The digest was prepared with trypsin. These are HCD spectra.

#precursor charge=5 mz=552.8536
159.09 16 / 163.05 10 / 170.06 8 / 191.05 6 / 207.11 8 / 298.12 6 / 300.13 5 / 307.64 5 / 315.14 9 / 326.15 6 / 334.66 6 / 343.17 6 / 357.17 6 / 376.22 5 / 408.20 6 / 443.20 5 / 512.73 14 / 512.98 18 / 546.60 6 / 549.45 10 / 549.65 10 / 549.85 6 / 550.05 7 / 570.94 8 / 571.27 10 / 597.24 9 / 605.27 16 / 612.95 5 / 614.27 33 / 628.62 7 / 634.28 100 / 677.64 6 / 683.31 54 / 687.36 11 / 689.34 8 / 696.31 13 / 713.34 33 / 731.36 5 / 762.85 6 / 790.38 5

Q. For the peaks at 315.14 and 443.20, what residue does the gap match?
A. Subtraction gives 128.06, which matches the residue mass of glutamine (Q) (128.06).

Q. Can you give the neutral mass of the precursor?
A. Applying (m/z − 1.00728) × 5 yields 2759.232 Da.

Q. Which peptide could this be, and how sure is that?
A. WQQGNVFSCSVM[+15.9949]HEALHNHYTQK
Assignment confidence: 0.95

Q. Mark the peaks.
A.
159.09: Imm-W
163.05: int SC-CO
191.05: int SC
298.12: b2-NH3
300.13: int QGN
315.14: b2
376.22: y3
443.20: b3
549.45: p-NH3 5+
549.65: p-NH3 5+ iso1
549.85: p-NH3 5+ iso2
550.05: p-NH3 5+ iso3
570.94: y14 3+
571.27: y14 3+ iso1
597.24: b5-NH3
605.27: y15 3+
614.27: b5
634.28: y16 3+
683.31: y17 3+
689.34: y11 2+
696.31: b6-NH3
713.34: b6
762.85: y12 2+
790.38: y6

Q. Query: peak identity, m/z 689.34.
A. m/z 689.34 is assigned as y11 2+, that is, the last 11 residues (HEALHNHYTQK), charge 2+.

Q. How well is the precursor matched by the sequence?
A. Calculated m/z 552.8539 implies an error of -0.6 ppm.